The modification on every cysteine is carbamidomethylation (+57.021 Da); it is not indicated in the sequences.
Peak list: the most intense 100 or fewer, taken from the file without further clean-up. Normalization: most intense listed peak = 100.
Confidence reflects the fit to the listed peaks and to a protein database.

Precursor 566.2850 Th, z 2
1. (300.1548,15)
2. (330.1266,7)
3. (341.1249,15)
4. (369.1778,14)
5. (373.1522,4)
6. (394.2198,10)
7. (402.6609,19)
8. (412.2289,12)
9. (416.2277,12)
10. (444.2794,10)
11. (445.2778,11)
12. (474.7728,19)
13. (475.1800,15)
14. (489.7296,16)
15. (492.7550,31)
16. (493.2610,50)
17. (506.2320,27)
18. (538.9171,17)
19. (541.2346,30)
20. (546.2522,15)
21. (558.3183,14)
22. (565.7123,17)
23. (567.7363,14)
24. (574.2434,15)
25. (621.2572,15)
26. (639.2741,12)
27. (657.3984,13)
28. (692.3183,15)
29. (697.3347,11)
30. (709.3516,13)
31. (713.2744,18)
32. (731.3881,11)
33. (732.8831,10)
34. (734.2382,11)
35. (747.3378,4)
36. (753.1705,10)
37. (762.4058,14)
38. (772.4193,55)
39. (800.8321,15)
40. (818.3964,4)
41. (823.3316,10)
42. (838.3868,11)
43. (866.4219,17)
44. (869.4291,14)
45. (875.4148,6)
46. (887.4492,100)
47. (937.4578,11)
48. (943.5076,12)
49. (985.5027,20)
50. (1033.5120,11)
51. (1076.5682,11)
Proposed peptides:
1. FPDDVNPVTK [0.99]
PTMs: none
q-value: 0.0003
Taxon: Mus musculus
Fragment matches: y8 at 887.45; y7 at 772.42; y9++ at 492.76; b4 at 475.18; b5 at 574.24; a5 at 546.25; y8-H2O at 869.43; y5 at 558.32; y6 at 657.40; y4 at 444.28; int DDV at 330.13

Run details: The biological source of the sample is Mus musculus. The study asks how loss of the transmembrane protein TMEM232 causes immotile, malformed sperm and male infertility in mice. Sperm from caudal epididymides of three Tmem232 knockout and three wild-type adult mice were compared by TMT-labelled quantitative proteomics. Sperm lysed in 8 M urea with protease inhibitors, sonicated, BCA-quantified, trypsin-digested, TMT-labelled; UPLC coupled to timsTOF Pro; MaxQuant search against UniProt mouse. Sample conditions: material: sperm from caudal epididymis; time: 8 weeks old; multiplexed genotypes: Tmem232 knockout and wild type. Digestion of the proteins employed trypsin. The spectra were recorded on timsTOF Pro. The software merged each recognised isotope cluster into one peak at charge 1.